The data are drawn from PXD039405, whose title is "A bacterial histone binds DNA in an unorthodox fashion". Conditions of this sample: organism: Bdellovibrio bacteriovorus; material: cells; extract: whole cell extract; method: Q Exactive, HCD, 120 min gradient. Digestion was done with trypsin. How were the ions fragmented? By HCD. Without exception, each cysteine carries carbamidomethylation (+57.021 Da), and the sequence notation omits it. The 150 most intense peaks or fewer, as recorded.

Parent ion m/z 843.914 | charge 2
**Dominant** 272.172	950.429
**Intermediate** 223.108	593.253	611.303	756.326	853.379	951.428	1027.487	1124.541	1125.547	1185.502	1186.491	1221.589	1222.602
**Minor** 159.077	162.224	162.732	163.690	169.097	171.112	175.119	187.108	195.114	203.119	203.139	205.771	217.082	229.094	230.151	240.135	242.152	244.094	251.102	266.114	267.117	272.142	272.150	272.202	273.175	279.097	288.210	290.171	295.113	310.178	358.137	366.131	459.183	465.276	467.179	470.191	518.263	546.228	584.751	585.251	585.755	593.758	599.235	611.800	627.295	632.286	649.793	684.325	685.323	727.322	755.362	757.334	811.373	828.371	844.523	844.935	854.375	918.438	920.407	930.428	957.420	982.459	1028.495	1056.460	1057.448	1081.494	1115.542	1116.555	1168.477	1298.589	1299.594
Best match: NNETKPENEEIVSAI (99%)
Chemical formula: C70H115N19O29
Intensity explained: 15%
Protein's organism: Bdellovibrio bacteriovorus
Neutral mass: 1685.813 Da
Labelled peaks: 203.139 [y_2]; 290.171 [y_3]; 229.094 [b_2]; 358.137 [b_3]; 459.183 [b_4]; 684.325 [b_6]; 1056.460 [b_9]; 1185.502 [b_10]; 593.253 [b_10(2+)]; 1298.589 [b_11]; 649.793 [b_11(2+)]; 1168.477 [b_10-NH3]; 593.758 [b_10(2+) iso1]; 1299.594 [b_11 iso1]